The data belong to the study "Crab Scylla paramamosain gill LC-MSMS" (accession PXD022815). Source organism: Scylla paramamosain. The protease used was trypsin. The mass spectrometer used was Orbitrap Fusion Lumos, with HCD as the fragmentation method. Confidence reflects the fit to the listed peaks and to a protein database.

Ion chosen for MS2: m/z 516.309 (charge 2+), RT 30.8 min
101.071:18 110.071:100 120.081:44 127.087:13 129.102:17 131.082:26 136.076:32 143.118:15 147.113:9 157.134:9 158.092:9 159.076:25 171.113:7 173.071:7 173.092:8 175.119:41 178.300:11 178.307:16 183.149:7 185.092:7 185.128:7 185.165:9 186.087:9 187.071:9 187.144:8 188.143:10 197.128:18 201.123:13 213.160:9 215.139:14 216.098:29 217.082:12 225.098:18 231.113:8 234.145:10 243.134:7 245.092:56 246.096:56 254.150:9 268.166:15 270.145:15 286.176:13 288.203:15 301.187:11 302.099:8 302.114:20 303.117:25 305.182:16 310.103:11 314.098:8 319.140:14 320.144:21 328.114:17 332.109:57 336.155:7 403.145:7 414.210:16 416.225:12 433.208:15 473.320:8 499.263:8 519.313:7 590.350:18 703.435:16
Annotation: 147.113 y1, 234.145 y2, 305.182 y3, 519.313 y5, 590.350 y6, 703.435 y7, 159.076 b2, 216.098 b3, 129.102 y1-H2O, 131.082 a2
Best match: SAGLIATIASK
Estimated confidence: 90%
Formula: C45H82N12O15
Share of listed intensity explained: 15%
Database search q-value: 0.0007
From protein: Uncharacterized protein (O3P69_009997, A0AAW0SNL7)
Location: 779-789
Species: Scylla paramamosain
Order taken from the database: S1-A2, T7-I8